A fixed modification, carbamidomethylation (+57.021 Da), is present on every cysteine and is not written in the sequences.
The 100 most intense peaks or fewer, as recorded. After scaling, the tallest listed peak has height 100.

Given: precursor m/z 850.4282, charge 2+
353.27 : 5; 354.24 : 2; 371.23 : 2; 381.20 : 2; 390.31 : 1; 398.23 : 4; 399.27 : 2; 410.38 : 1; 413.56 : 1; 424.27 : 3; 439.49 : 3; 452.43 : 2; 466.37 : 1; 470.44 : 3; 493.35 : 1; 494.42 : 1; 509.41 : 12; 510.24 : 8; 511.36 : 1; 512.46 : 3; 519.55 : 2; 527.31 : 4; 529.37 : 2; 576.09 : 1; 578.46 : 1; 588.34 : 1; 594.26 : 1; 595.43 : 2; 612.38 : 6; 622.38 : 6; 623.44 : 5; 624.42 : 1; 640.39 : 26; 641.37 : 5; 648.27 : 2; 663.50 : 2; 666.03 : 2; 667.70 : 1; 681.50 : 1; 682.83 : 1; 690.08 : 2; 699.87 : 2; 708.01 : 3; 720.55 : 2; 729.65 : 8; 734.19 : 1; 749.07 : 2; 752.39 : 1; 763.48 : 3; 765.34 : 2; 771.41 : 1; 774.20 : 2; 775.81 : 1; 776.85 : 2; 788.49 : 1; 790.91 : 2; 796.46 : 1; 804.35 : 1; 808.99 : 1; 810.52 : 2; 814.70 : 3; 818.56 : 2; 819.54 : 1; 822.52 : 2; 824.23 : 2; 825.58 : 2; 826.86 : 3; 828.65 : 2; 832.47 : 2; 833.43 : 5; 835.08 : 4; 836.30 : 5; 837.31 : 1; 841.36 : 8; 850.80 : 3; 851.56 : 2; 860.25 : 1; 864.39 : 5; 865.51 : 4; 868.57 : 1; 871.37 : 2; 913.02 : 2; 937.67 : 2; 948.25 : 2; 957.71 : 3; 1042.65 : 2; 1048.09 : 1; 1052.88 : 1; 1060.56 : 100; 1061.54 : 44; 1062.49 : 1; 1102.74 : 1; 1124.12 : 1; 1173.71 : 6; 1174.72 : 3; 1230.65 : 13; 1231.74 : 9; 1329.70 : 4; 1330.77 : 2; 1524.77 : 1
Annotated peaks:
b3-H2O 353.27
b3 371.23
b4 470.44
b5-H2O 509.41
b5 527.31
a6 612.38
b6-H2O 622.38
b6 640.39
b6+i 641.37
y13^2 729.65
y6 763.48
y7 864.39
b9 937.67
y9 1060.56
y9+i 1061.54
y10 1173.71
y10+i 1174.72
y11 1230.65
y11+i 1231.74
y12 1329.70
y12+i 1330.77
Match: ELQVGIPVTDEESQR [99%]
Precursor error: -0.4 ppm; Matched intensity: 62%; Backbone bonds with an ion: 7 of 14; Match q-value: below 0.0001; Precursor neutral mass: 1698.842 Da

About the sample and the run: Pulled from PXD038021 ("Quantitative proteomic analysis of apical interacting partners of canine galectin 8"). In terms of species, the sample is from Canis lupus familiaris. Sample conditions: treatment: GST-galectin 8 pull-down; extract: apical biotinylation and two-step affinity purification. The sample was digested using trypsin. Which instrument and fragmentation? LTQ Orbitrap Elite and CID. Expect fragment mass errors of up to 0.5 m/z.